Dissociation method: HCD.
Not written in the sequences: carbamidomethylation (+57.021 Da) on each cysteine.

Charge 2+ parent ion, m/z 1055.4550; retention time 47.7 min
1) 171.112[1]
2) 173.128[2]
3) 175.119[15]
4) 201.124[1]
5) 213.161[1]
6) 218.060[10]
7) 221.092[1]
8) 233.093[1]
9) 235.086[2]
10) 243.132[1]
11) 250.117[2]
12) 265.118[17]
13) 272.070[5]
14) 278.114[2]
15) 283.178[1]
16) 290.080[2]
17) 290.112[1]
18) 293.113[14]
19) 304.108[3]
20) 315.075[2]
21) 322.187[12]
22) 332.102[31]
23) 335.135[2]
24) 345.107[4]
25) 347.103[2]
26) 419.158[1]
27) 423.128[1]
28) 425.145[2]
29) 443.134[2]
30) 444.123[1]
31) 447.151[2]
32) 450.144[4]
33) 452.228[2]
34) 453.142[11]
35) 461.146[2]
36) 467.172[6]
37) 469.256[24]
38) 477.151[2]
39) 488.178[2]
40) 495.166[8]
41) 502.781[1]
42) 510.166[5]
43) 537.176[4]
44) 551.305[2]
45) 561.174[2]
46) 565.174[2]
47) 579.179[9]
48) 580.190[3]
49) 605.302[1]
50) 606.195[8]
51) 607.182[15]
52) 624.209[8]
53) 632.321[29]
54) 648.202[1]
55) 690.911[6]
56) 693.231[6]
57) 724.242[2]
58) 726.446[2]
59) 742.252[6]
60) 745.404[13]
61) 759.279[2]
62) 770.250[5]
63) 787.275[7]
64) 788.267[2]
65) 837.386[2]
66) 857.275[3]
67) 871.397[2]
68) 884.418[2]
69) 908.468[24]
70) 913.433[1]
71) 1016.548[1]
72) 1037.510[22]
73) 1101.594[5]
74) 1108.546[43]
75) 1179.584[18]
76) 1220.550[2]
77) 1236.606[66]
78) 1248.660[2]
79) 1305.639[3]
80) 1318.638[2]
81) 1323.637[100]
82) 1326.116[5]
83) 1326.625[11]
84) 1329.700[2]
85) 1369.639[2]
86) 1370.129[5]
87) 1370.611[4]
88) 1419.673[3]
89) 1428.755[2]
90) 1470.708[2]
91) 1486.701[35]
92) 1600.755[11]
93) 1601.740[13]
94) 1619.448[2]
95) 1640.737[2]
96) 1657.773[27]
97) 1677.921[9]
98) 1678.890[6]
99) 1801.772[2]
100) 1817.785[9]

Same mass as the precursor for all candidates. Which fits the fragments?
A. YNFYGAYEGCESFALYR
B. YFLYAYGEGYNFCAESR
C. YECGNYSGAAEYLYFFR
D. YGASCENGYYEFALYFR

C, peptide YECGNYSGAAEYLYFFR.

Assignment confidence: almost certain, 99%
Ion assignments: y1 175.119, y2 322.187, y3 469.256, y4 632.321, y5 745.404, y6 908.468, y7 1037.510, y8 1108.546, y9 1179.584, y10 1236.606, y11 1323.637, y12 1486.701, y13 1600.755, y14 1657.773, y15 1817.785, b2 293.113, b3 453.142, b4 510.166, b5 624.209, b6 787.275, y3-NH3 452.228, y11-H2O 1305.639, y14-NH3 1640.737, b5-H2O 606.195, b5-NH3 607.182, b6-NH3 770.250, b7-NH3 857.275, a2 265.118, a3 425.145, a6 759.279, int CG 218.060, int NY-CO 250.117, int EC-H2O 272.070, int NY 278.114, int EC 290.080, int CGN 332.102, int GNY 335.135, int ECG 347.103, int ECGN 461.146, int CGNY 495.166